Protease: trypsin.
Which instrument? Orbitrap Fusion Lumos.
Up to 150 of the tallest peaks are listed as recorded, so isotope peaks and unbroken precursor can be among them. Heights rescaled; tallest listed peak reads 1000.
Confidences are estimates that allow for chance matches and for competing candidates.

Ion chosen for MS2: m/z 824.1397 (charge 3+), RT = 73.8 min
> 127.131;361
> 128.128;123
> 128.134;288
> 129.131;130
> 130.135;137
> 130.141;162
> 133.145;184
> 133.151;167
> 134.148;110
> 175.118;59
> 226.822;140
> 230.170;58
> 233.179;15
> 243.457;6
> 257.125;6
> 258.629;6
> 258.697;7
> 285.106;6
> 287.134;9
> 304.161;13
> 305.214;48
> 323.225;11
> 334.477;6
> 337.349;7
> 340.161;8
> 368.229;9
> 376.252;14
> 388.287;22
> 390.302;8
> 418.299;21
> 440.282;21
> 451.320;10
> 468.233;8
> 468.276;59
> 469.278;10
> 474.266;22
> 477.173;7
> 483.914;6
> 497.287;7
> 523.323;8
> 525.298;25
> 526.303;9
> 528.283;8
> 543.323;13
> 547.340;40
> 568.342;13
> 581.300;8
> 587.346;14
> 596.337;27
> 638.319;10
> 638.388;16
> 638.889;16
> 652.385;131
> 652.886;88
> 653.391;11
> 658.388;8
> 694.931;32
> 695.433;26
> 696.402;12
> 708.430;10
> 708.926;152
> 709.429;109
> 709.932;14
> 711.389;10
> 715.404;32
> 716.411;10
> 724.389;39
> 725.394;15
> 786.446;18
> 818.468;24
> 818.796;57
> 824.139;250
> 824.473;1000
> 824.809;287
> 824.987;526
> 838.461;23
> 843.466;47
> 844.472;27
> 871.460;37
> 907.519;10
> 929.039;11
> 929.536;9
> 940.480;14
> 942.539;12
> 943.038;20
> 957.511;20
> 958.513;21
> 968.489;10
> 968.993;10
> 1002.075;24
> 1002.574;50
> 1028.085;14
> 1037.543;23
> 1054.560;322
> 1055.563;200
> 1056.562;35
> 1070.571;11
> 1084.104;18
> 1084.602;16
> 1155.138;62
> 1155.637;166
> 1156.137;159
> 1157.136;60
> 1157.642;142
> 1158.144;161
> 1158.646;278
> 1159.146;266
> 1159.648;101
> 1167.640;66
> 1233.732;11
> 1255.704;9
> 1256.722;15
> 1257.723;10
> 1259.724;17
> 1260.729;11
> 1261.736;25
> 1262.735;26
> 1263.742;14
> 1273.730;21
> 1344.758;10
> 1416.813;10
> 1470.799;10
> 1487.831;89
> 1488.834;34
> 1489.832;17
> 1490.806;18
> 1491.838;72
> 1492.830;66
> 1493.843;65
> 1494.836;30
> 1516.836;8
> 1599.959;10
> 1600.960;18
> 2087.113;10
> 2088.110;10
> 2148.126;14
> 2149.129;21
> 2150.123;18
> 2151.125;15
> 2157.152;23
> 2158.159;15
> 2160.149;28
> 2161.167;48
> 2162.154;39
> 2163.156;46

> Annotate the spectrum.
* 127.131 = reporter ion
* 1054.560 = y11
* 128.134 = reporter ion
* 824.139 = precursor+++
* 1055.563 = y11 isotope
* 133.145 = reporter ion
* 133.151 = reporter ion
* 130.141 = reporter ion
* 708.926 = b7++
* 130.135 = reporter ion
* 652.385 = b6++
* 129.131 = reporter ion
* 128.128 = reporter ion
* 134.148 = reporter ion
* 709.429 = b7++ isotope
* 652.886 = b6++ isotope
* 1167.640 = y12
* 468.276 = b1
* 175.118 = y1
* 818.796 = precursor-NH3+++ isotope
* 1002.574 = y17++ isotope
* 305.214 = tag ion
* 843.466 = y9
* 724.389 = b4
* 871.460 = b5
* 1056.562 = y11 2nd isotope
* 715.404 = y7
* 844.472 = y9 isotope
* 596.337 = b3
* 525.298 = b2
* 1002.075 = y17++
* 818.468 = precursor-NH3+++
* 1037.543 = y11-NH3
* 474.266 = y4
* 958.513 = y10 isotope
* 440.282 = a1
* 943.038 = b13++ isotope
* 957.511 = y10
* 1600.960 = y13 isotope
* 786.446 = y8
* 725.394 = b4 isotope
* 587.346 = y5
* 709.932 = b7++ 2nd isotope
* 940.480 = y10-NH3
* 568.342 = a3
* 304.161 = y2
* 942.539 = b13++
* 696.402 = a4
* 653.391 = b6++ 2nd isotope
* 929.039 = y15-H2O++
* 716.411 = y7 isotope
* 1599.959 = y13
* 469.278 = b1 isotope
* 708.430 = internal-QFK[+304.2071]
* 526.303 = b2 isotope
* 929.536 = y15-H2O++ isotope
* 287.134 = y2-NH3
* 658.388 = y6
* 340.161 = internal-PNGA
* 257.125 = internal-GAQ

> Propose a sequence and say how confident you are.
{"[+304.2071]-YGAQFK[+304.2071]LPNGAGALGIER": "99%"}

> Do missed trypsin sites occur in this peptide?
Yes: after K6 (1 in all).

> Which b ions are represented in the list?
b1, b2, b3, b4, b5, b6, b7 and b13.

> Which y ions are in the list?
y1, y2, y4, y5, y6, y7, y8, y9, y10, y11, y12, y13 and y17.

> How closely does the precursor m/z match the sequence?
Using the theoretical m/z of 824.1403, one obtains an error of -0.7 ppm.